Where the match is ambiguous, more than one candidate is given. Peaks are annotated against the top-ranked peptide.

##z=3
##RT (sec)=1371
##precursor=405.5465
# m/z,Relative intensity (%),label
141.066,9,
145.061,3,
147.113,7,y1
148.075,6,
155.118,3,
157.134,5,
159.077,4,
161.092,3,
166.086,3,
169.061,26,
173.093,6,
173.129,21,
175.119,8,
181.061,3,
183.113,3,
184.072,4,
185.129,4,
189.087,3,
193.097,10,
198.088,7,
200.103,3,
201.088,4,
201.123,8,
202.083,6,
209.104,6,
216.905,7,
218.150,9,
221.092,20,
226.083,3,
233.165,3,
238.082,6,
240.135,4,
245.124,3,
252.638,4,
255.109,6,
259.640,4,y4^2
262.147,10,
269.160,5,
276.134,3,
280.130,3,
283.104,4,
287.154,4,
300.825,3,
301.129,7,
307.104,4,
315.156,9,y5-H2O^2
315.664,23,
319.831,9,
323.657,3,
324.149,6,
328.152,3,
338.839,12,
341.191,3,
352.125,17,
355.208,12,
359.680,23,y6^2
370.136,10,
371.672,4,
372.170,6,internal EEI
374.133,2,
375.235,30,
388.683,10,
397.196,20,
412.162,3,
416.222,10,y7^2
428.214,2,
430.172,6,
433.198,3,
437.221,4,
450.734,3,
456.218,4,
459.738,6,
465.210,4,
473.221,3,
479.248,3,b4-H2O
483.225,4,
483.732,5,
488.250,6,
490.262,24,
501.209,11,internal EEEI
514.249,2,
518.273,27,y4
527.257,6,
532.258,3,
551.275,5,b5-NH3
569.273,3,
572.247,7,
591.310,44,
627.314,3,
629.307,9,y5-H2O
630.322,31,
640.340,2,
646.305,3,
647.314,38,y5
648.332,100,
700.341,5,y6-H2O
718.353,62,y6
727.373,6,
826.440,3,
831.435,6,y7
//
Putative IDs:
1. (+42.01)-QVNLAEEEIK [0.98]
Modifications: acetylation on the N-terminus
Intensity explained: 24%
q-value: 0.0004
Protein match: Zinc finger MYND-type containing 8 (ZMYND8, A0AAA9S301)
Protein's organism: Bos taurus
Measured neutral mass: 1213.618 Da

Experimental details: The analysed material came from Bos taurus. Digestion of the proteins employed trypsin. Fragmentation was carried out by HCD, with Q Exactive as the instrument.